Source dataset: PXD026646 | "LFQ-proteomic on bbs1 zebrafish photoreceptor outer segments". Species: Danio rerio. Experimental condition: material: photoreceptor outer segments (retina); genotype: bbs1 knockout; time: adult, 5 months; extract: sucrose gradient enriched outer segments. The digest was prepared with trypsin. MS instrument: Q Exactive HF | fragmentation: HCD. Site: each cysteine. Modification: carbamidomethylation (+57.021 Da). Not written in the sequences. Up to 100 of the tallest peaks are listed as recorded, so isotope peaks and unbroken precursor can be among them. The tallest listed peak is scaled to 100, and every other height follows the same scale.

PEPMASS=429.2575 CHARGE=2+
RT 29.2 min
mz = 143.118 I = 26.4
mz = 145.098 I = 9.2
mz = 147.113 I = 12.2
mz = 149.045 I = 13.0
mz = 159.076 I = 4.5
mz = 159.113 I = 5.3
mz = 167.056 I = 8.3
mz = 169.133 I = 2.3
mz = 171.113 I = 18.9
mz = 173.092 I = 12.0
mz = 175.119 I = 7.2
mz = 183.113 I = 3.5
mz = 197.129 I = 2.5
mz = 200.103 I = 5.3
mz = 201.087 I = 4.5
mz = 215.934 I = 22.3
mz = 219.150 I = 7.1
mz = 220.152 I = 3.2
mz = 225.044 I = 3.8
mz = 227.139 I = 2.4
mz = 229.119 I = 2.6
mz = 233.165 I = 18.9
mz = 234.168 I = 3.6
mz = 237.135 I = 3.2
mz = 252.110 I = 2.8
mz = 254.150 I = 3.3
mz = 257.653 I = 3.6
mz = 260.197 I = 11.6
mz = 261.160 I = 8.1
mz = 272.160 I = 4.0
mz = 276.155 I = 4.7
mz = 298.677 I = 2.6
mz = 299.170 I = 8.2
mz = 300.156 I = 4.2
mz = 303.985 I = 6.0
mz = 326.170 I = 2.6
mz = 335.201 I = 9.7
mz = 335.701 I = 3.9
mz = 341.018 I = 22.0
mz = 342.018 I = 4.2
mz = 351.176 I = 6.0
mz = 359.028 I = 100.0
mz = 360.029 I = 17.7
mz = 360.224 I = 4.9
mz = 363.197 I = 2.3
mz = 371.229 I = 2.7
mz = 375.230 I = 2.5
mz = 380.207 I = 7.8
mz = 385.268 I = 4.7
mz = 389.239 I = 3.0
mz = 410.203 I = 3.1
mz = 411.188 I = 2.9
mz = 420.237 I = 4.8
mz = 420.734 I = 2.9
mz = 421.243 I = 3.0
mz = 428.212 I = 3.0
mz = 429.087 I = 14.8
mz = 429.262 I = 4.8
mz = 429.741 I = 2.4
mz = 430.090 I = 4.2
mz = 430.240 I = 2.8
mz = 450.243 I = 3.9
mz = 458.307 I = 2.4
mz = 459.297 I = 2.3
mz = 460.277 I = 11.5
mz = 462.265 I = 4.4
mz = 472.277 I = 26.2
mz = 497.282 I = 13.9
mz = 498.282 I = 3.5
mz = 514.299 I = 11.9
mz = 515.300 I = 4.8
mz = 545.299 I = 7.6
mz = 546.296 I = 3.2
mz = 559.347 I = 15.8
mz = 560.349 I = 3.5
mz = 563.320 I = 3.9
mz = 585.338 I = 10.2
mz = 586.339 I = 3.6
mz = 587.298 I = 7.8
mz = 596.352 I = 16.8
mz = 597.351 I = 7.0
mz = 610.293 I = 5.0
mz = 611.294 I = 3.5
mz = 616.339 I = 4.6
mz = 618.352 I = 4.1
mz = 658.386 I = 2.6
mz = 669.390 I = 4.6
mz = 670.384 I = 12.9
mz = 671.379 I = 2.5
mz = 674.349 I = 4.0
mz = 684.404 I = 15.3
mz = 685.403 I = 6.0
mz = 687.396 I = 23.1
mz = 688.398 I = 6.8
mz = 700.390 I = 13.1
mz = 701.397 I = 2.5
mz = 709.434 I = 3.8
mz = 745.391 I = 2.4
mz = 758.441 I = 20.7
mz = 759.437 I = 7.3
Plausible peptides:
1) VAQVAEIK | high, 99%
Calculated mass: 856.5018 Da | Error: -1.6 ppm | Bond coverage: 7 of 7 | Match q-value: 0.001 | From protein: Erlin-2 (erlin2, A3QK16) | Organism: Danio rerio | Observed mass: 856.500 Da
Labelled peaks: 143.118: a2, 687.396: y6, 758.441: y7, 171.113: b2, 559.347: y5, 670.384: y6-NH3, 147.113: y1, 260.197: y2, 460.277: y4, 335.201: y6-H2O 2+, 299.170: b3, 688.398: y6 isotope, 429.262: precursor 2+, 669.390: y6-H2O, 300.156: internal VAE, 335.701: y6-H2O 2+ isotope, 560.349: y5 isotope, 389.239: y3, 428.212: internal QVAE, 371.229: y3-H2O